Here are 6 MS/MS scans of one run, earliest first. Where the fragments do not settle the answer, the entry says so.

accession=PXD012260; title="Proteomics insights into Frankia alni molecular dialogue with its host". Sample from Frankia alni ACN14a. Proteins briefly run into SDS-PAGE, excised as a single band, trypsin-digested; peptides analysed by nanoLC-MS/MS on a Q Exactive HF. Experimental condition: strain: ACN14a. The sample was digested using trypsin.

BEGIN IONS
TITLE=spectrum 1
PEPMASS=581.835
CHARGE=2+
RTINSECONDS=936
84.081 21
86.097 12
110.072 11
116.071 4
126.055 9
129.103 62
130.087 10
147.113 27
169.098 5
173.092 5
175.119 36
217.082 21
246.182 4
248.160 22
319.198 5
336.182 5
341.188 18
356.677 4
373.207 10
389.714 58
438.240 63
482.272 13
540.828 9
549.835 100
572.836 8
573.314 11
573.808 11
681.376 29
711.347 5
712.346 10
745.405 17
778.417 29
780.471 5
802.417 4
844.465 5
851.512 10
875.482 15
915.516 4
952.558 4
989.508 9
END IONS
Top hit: none found

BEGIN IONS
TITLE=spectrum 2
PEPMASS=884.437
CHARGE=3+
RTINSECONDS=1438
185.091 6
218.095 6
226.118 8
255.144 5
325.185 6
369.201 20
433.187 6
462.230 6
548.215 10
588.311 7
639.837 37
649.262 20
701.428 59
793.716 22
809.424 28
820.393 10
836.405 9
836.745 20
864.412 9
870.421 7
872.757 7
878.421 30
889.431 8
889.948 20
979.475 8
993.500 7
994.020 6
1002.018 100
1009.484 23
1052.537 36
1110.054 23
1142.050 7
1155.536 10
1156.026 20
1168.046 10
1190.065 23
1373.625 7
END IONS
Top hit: GSKC(+57.02)DTPKC(+57.02)PIEIRPYPPGEHGR (prob. 90%)
Matched intensity: 65%
Backbone bonds with an ion: 10 of 22
Ion assignments:
y17++	1002.018
y11++	639.837
y18++	1052.537
precursor-H2O+++	878.421
y14++	809.424
y9	1009.484
y19++	1110.054
y20++	1190.065
y20+++	793.716
b6	649.262
y3	369.201
b5	548.215
y15++	889.431
b15++	870.421
y17-NH3++	993.500
b12	1373.625
b20++	1142.050
b4	433.187
b3-H2O	255.144

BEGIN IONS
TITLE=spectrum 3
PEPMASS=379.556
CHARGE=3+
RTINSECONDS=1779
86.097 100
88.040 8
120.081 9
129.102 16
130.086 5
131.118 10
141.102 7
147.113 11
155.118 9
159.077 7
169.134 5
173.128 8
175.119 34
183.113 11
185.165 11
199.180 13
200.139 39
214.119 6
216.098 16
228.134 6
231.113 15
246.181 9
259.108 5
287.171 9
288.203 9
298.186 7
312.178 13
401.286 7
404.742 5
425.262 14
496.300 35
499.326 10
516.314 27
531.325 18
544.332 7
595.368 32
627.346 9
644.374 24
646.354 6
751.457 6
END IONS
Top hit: NLTGGVVALHR (prob. 99%)
Matched intensity: 53%
Backbone bonds with an ion: 8 of 10
Ion assignments:
immonium L/I	86.097
a2	200.139
y4	496.300
y1	175.119
y5	595.368
int TGG	216.098
y3	425.262
y2	312.178
y5++	298.186
int TG	159.077
y7	751.457
int GGV	214.119
b2	228.134
y8++	404.742

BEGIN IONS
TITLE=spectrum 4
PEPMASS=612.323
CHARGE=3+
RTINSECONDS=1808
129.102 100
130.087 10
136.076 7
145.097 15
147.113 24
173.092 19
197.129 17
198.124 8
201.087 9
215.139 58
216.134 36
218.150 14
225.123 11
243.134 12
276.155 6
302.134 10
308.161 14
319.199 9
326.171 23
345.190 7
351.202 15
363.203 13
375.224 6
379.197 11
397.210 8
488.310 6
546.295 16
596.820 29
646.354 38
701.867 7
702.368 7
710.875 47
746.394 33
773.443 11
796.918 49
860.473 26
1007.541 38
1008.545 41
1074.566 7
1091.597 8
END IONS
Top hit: ELTAEVTPRPATSYTAK (prob. 99%)
Matched intensity: 68%
Backbone bonds with an ion: 9 of 16
Ion assignments:
y1-H2O	129.102
a2	215.139
y15++	796.918
y13++	710.875
y12++	646.354
y14++	746.394
y11++	596.820
y1	147.113
b3-H2O	326.171
int TA	173.092
y10++	546.295
int TA-CO	145.097
y2	218.150
b2	243.134
b2-H2O	225.123
int TAE	302.134
y1-NH3	130.087
int AE	201.087
y3	319.199
b4-H2O	397.210
y13-NH3++	702.368
y13-H2O++	701.867
y10-NH3	1074.566
immonium Y	136.076
Probably mixed in: SKFSGVELVEK (2+), giving b2 216.134, y2 276.155, b3 363.203, y3 375.224, y4 488.310, y7 773.443, y8 860.473, y9 1007.541

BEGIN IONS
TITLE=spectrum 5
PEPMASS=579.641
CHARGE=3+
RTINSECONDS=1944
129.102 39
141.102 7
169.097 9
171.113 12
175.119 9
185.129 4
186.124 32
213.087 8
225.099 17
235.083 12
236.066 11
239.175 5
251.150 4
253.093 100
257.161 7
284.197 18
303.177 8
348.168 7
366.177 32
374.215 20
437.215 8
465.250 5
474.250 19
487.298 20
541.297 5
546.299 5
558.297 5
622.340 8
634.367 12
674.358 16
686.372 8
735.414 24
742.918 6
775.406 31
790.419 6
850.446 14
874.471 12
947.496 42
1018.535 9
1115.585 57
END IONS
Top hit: DHLAGKPAPDTFLAGAR (prob. 99%)
Matched intensity: 77%
Backbone bonds with an ion: 14 of 16
Ion assignments:
b2	253.093
y11	1115.585
y9	947.496
b3	366.177
int GK	186.124
y7	735.414
y5	487.298
y4	374.215
y9++	474.250
a2	225.099
y8	850.446
y6	634.367
b2-H2O	235.083
int PA	169.097
y1	175.119
y10	1018.535
b4	437.215
y14++	686.372
y3	303.177
int PD	213.087
int PA-CO	141.102
int AGK	257.161
b3-H2O	348.168
b8	790.419
y15++	742.918
y9-H2O++	465.250
y16+++	541.297
y11++	558.297
int HL	251.150
int LA	185.129

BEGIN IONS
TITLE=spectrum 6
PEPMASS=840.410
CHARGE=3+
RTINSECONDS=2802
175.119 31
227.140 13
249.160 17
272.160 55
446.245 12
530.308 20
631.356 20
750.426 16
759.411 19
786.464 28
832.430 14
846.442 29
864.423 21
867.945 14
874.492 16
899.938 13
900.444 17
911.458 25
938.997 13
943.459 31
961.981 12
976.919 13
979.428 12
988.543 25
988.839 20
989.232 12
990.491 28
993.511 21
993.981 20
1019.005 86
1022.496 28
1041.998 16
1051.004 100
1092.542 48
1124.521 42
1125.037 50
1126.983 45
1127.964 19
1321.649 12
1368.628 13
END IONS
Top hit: TGLFGGTSASTAM(+15.99)SVYADTVGPTRR (prob. 90%)
Matched intensity: 50%
Backbone bonds with an ion: 9 of 24
Ion assignments:
y21++	1051.004
y21-CH4SO++	1019.005
b3	272.160
y18++	943.459
y1	175.119
y7	786.464
y20++	1022.496
y20-CH4SO++	990.491
y18-CH4SO++	911.458
y16++	864.423
y19++	993.981
y17++ iso1	900.444
y21-H2O++	1041.998
y17-CH4SO++	867.945
y17++	899.938
y19-CH4SO++	961.981